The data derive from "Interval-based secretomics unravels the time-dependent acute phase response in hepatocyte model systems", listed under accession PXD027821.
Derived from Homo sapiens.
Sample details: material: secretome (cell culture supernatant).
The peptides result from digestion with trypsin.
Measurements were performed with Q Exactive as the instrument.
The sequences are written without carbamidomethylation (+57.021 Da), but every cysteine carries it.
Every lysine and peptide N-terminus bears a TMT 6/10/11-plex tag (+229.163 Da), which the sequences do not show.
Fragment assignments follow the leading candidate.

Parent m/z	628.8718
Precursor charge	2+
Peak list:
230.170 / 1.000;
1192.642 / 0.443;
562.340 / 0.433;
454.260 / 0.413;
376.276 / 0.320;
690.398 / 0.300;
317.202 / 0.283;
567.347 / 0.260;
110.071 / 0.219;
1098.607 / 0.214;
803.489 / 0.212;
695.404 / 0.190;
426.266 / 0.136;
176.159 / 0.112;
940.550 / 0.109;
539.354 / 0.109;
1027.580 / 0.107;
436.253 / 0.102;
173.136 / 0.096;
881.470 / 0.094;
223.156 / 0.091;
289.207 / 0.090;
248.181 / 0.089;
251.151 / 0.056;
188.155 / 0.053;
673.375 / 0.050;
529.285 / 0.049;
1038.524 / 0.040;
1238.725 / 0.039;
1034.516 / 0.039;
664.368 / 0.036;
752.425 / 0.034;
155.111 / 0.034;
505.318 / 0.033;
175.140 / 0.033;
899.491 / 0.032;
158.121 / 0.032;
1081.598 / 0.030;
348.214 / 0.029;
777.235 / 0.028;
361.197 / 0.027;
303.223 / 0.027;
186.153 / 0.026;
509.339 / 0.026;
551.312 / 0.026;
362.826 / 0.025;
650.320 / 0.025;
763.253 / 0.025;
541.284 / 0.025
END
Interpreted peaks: whole tag (230.17), y3 (562.34), b2 (454.26), y1 (376.28), y4 (690.40), b1 (317.20), b3 (567.35), imm. H (110.07), y5 (803.49), b4 (695.40), a2 (426.27), a3 (539.35), b2-18 (436.25), b6 (881.47), internal HL-28 (223.16), a1 (289.21), internal HL (251.15), y4-17 (673.38), b5 (752.43), y2 (505.32)
Best candidate: SHLQGEK (very high, 99%)
PTMs: only the fixed ones | Formula: C49[13C]8H95N13[15N]2O16 | Calculated mass: 1255.7290 Da | Mass error: +0.0 ppm | Matched intensity: 70% | Bond coverage: 6 of 6 | Protein: Cytospin-B (SPECC1, Q5M775) | Residues: 556-562 | Precursor neutral mass: 1255.729 Da